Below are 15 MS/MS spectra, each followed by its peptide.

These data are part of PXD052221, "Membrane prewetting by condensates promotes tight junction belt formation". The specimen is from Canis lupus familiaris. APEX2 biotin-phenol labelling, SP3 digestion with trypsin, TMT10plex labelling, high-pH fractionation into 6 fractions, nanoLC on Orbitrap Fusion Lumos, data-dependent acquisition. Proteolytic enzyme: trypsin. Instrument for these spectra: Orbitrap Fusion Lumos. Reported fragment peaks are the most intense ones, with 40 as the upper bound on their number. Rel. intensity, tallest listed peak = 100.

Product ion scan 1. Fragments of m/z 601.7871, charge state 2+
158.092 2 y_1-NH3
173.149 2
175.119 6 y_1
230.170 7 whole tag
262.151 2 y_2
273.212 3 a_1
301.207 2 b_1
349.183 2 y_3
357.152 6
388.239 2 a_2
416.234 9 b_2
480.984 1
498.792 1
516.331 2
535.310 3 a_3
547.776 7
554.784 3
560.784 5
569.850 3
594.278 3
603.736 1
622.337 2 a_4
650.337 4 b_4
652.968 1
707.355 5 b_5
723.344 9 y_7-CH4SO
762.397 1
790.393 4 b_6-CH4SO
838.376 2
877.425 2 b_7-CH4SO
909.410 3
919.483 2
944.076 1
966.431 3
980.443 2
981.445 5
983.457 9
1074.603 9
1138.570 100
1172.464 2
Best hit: [+229.1629]-ADFSGM[+15.9949]SSR
Probability: 0.99
Monoisotopic mass: 1201.5600 Da; Explained intensity: 27%; Cleavages seen: 7 of 8; Observed mass: 1201.560 Da; Residues the ladder does not order: F3-S4

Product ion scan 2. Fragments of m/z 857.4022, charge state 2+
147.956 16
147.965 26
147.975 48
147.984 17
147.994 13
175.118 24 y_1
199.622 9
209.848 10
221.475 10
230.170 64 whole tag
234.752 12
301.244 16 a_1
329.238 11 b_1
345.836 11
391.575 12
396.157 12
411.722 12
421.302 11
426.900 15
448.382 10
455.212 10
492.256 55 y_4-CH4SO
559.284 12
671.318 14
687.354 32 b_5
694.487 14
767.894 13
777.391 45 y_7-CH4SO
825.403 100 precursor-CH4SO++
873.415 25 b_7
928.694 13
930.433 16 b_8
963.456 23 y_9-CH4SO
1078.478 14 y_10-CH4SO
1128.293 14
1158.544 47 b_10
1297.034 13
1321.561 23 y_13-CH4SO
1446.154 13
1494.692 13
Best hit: [+229.1629]-VGADDADGIDM[+15.9949]AYR
Probability: 0.90
Monoisotopic mass: 1712.7879 Da; Explained intensity: 57%; Cleavages seen: 6 of 13; Observed mass: 1712.790 Da; Residues the ladder does not order: G2-D5, A6-D7, I9-D10, M11-Y13

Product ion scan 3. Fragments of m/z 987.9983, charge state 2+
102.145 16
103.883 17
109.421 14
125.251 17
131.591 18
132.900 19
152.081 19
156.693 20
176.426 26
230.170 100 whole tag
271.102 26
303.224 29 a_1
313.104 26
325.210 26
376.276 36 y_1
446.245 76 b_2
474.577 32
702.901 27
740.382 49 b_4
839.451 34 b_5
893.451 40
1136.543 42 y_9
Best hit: [+229.1629]-TDFFVGGEEGMAEK[+229.1629]
Probability: 0.90
Monoisotopic mass: 1973.9810 Da; Explained intensity: 52%; Cleavages seen: 4 of 13; Observed mass: 1973.982 Da; Residues the ladder does not order: T1-D2, G6-E13

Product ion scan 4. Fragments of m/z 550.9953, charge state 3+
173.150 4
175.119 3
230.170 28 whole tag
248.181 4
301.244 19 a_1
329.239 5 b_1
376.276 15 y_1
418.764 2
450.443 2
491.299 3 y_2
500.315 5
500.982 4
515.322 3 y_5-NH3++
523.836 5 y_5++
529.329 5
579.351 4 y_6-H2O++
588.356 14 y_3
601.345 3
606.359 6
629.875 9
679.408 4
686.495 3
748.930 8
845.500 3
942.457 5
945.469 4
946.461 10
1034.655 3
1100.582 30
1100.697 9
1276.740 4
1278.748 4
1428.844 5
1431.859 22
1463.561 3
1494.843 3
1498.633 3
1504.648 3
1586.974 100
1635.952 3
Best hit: [+229.1629]-VM[+15.9949]ETK[+229.1629]PDK[+229.1629]
Probability: 0.99
Monoisotopic mass: 1649.9631 Da; Explained intensity: 26%; Cleavages seen: 5 of 7; Observed mass: 1649.964 Da; Residues the ladder does not order: M2-E3, T4-K5

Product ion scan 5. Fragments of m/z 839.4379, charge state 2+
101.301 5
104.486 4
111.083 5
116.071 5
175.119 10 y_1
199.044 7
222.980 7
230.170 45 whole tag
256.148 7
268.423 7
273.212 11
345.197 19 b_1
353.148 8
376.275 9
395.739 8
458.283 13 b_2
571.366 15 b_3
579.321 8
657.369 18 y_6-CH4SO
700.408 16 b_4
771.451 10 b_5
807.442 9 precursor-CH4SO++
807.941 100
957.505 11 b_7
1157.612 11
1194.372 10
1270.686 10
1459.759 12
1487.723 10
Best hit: [+229.1629]-DLIEAADTIGQM[+15.9949]R
Probability: 0.99
Monoisotopic mass: 1676.8606 Da; Explained intensity: 41%; Cleavages seen: 7 of 12; Observed mass: 1676.861 Da; Residues the ladder does not order: A6-D7, T8-M12

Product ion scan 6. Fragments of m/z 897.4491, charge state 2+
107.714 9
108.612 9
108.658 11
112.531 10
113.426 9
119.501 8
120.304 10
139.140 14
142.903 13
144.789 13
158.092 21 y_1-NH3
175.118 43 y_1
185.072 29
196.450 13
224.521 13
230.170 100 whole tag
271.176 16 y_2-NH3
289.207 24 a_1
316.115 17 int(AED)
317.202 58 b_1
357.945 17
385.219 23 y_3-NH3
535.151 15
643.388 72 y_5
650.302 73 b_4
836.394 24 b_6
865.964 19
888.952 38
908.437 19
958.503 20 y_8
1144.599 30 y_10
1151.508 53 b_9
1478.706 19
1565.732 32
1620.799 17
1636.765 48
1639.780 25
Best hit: [+229.1629]-SMSDVSAEDIQNLR
Probability: 0.90
Monoisotopic mass: 1792.8828 Da; Explained intensity: 58%; Cleavages seen: 5 of 13; Observed mass: 1792.884 Da; Residues the ladder does not order: M2-D4, V5-S6, A7-D9, I10-L13

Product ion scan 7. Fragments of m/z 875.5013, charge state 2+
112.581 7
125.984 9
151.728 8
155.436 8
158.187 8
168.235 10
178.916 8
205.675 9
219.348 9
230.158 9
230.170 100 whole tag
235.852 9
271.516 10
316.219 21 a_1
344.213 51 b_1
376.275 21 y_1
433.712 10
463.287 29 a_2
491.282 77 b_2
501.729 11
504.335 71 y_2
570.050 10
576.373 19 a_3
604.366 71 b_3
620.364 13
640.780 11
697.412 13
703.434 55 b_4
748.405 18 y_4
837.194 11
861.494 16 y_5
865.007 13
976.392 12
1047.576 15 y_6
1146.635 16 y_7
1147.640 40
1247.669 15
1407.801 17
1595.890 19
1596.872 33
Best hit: [+229.1629]-NFIVWLEDQK[+229.1629]
Probability: 0.99
Monoisotopic mass: 1748.9867 Da; Explained intensity: 64%; Cleavages seen: 8 of 9; Observed mass: 1748.988 Da; Residues the ladder does not order: E7-D8

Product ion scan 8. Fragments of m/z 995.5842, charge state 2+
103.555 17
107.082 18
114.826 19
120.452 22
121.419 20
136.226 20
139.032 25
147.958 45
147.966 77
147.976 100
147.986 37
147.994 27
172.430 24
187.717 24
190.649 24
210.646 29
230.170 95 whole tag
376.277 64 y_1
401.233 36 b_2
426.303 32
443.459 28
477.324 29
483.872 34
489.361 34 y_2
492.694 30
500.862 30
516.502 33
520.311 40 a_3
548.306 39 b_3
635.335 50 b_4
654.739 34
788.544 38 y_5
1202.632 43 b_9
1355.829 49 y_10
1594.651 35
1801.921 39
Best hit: [+229.1629]-GNFSPIELDSVLLK[+229.1629]
Probability: 0.90
Monoisotopic mass: 1989.1552 Da; Explained intensity: 36%; Cleavages seen: 6 of 13; Observed mass: 1989.154 Da; Residues the ladder does not order: G1-N2, P5-D9, S10-L12

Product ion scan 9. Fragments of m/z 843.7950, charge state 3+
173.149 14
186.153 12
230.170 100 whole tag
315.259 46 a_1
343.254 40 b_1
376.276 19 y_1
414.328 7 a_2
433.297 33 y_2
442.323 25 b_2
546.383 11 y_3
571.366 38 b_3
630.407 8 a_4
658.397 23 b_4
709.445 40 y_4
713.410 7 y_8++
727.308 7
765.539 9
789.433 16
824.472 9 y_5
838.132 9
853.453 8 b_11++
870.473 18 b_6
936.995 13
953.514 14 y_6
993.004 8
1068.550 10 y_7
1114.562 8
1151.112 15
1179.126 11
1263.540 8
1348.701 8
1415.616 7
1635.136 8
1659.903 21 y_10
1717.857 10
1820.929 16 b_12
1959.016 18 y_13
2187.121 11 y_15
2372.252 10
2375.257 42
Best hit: [+229.1629]-IVESPDFSK[+229.1629]DEDYLGK[+229.1629]
Probability: 0.99
Monoisotopic mass: 2528.3619 Da; Explained intensity: 71%; Cleavages seen: 13 of 15; Observed mass: 2528.363 Da; Residues the ladder does not order: P5-D6, F7-S8

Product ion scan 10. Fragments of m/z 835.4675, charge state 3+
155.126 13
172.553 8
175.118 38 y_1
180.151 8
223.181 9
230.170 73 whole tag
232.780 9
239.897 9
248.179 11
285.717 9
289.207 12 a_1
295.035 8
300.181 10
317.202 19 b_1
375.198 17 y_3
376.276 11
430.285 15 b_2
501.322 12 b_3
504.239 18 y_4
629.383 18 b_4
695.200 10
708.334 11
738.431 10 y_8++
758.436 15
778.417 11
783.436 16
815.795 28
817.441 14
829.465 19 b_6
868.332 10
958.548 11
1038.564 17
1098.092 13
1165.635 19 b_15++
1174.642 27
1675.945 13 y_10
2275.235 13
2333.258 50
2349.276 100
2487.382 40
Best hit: [+229.1629]-SLAQAEAEK[+229.1629]QK[+229.1629]EEAER
Probability: 0.99
Monoisotopic mass: 2503.3851 Da; Explained intensity: 37%; Cleavages seen: 9 of 15; Observed mass: 2503.381 Da; Residues the ladder does not order: A5-E6, A7-E8, K9-E12, A14-E15

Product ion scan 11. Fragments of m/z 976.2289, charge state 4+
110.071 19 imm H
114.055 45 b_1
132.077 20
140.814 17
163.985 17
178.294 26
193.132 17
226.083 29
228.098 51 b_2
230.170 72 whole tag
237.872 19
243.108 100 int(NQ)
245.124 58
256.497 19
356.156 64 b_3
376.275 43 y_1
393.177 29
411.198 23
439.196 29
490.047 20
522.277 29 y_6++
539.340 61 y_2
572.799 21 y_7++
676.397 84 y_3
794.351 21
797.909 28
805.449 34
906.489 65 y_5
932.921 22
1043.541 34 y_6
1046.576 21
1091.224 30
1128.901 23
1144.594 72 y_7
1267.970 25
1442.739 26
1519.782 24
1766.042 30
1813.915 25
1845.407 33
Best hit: [+42.0106]-ANQVNGNAVQLK[+229.1629]EEEEPM[+15.9949]DTSSVTHTEHYK[+229.1629]
Probability: 0.90
Monoisotopic mass: 3900.8842 Da; Explained intensity: 53%; Cleavages seen: 9 of 29; Observed mass: 3900.886 Da; Residues the ladder does not order: V4-V23, T26-E27

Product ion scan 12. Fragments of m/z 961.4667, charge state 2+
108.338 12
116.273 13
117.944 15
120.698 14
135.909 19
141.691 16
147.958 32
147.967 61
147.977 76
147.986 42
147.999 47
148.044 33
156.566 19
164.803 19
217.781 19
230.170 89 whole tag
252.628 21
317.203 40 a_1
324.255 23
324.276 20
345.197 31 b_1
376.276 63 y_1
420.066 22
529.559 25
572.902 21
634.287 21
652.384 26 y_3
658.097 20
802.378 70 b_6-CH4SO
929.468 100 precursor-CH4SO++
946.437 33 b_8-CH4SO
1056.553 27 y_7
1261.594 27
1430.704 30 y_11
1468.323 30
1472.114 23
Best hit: [+229.1629]-DM[+15.9949]GTTDSGPYFEK[+229.1629]
Probability: 0.90
Monoisotopic mass: 1920.9181 Da; Explained intensity: 42%; Cleavages seen: 5 of 12; Observed mass: 1920.919 Da; Residues the ladder does not order: G3-D6, S7-Y10, F11-E12

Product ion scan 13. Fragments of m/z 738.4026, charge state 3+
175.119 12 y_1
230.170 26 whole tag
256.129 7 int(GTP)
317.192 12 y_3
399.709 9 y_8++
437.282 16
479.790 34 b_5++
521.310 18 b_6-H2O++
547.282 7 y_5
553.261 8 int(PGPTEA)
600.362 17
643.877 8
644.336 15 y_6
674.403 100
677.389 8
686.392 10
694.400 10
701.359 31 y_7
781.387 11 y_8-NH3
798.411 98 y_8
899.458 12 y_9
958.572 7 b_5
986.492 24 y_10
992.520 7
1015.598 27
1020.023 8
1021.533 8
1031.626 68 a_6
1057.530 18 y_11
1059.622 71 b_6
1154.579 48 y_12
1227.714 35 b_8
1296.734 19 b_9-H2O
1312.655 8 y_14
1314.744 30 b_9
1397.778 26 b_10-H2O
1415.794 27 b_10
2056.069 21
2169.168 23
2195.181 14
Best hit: [+229.1629]-QK[+229.1629]GEGTPASTPGPTEAAR
Probability: 0.99
Monoisotopic mass: 2212.1854 Da; Explained intensity: 71%; Cleavages seen: 12 of 17; Observed mass: 2212.186 Da; Residues the ladder does not order: Q1-E4, T14-E15

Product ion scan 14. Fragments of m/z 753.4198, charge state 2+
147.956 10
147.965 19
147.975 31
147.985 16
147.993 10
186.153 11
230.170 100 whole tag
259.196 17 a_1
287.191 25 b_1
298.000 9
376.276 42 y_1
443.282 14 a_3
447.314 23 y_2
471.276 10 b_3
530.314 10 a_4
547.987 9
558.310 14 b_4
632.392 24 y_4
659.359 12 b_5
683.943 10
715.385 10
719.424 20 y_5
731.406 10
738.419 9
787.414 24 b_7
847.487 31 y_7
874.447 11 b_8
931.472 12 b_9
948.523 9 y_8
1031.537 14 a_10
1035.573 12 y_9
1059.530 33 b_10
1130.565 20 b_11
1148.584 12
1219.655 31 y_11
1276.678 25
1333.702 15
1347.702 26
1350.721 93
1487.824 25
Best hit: [+229.1629]-GPSSTGASGQAK[+229.1629]
Probability: 0.99
Monoisotopic mass: 1504.8251 Da; Explained intensity: 59%; Cleavages seen: 9 of 11; Observed mass: 1504.825 Da; Residues the ladder does not order: P2-S3, G6-A7

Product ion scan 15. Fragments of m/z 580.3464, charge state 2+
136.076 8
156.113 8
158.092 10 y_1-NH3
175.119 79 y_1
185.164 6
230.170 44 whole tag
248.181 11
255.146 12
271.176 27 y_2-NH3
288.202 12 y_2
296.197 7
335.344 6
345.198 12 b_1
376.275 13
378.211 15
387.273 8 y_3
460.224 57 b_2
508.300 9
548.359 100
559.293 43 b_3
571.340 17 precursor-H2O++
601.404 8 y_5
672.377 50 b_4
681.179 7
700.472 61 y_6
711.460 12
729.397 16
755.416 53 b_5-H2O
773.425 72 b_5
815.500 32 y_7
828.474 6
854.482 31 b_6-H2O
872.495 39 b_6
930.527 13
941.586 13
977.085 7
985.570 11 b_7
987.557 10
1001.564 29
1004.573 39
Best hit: [+229.1629]-DDVLTVIR
Probability: 0.99
Monoisotopic mass: 1158.6811 Da; Explained intensity: 66%; Cleavages seen: 7 of 7; Observed mass: 1158.678 Da; Residues the ladder does not order: none